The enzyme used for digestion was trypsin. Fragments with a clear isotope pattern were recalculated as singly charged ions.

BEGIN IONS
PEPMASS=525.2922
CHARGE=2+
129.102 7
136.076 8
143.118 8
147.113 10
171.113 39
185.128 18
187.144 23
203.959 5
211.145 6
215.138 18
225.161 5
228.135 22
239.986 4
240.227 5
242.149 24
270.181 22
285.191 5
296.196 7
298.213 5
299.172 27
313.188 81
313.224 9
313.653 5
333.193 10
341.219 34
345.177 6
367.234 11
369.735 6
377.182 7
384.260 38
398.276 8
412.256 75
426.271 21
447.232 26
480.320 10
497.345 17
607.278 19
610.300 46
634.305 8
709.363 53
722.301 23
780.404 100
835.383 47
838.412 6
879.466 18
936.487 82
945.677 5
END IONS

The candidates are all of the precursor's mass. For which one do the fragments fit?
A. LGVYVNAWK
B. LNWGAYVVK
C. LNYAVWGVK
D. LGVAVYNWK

Select D (LGVAVYNWK). Series b and y, matched ions: 7 for A, 3 for B, 3 for C and 11 for D.

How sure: 99%
Explained peaks: 129.102 [y1-18], 136.076 [imm. Y], 143.118 [a2], 147.113 [y1], 171.113 [b2], 228.135 [internal GVA], 270.181 [b3], 313.224 [a4], 333.193 [y2], 341.219 [b4], 377.182 [internal VYN], 447.232 [y3], 610.300 [y4], 709.363 [y5], 780.404 [y6], 879.466 [y7], 936.487 [y8]